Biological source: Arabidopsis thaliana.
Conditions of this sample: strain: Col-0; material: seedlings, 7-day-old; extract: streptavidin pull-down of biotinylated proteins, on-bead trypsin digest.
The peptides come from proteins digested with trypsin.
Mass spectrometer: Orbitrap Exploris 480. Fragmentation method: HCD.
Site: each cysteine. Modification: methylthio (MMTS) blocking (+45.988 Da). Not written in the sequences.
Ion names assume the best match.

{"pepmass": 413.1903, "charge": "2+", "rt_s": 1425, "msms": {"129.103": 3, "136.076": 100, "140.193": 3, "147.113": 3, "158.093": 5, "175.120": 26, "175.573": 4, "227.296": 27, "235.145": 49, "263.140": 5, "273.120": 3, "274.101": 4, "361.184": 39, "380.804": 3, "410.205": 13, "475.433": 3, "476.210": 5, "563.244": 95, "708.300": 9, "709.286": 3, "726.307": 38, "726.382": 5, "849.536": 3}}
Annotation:
136.076 → imm(Y)
158.093 → y1-NH3
175.120 → y1
235.145 → a2
263.140 → b2
273.120 → y5-H2O^2+
361.184 → y3
563.244 → y5
708.300 → y6-H2O
709.286 → y6-NH3
726.307 → y6
Matches:
#1 VYDSDAR (prob. 0.80)
#2 VYSDDAR (prob. 0.15)
The peaks leave doubt about the order of one residue pair.
Neutral mass: 824.366 Da